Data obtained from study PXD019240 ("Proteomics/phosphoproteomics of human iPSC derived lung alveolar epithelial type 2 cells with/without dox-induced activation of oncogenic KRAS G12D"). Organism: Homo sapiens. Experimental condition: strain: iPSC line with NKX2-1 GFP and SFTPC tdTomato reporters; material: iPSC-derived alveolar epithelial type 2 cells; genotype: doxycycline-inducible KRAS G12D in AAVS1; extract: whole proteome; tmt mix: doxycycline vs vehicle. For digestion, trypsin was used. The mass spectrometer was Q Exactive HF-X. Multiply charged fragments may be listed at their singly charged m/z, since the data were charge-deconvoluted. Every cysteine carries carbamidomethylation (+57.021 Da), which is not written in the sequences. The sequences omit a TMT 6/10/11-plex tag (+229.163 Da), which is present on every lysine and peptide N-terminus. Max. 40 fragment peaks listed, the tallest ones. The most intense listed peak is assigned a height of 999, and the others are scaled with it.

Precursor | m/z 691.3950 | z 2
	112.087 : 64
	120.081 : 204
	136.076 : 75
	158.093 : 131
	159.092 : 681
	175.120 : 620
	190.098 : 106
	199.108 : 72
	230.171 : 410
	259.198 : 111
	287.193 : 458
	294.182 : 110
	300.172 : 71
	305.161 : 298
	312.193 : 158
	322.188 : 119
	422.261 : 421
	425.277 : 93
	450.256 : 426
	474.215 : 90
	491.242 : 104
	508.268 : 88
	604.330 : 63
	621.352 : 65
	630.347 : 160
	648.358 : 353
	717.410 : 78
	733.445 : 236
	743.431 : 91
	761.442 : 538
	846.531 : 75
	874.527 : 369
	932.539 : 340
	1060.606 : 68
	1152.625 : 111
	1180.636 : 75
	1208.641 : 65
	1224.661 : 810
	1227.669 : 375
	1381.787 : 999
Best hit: GYPTLLWFR - 99%
Mods: only the fixed ones
Formula: C66[13C]4H101N14[15N]O14
Precursor mass error: -0.2 ppm
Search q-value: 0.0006
Observed mass: 1380.775 Da
Order not fixed by the main ion series: P3-T4
Fragment assignments:
mz,ion
175.120,y1
322.188,y2
508.268,y3
621.352,y4
932.539,y7
287.193,b1
450.256,b2
648.358,b4
761.442,b5
874.527,b6
1060.606,b7
158.093,y1-NH3
305.161,y2-NH3
491.242,y3-NH3
604.330,y4-NH3
717.410,y5-NH3
630.347,b4-H2O
743.431,b5-H2O
259.198,a1
422.261,a2
733.445,a5
846.531,a6
1381.787,prec
199.108,int PT
294.182,int PTL-H2O
300.172,int LW
312.193,int PTL
425.277,int PTLL
112.087,R-NH3 immonium
120.081,F immonium
136.076,Y immonium
159.092,W immonium
230.171,tag ion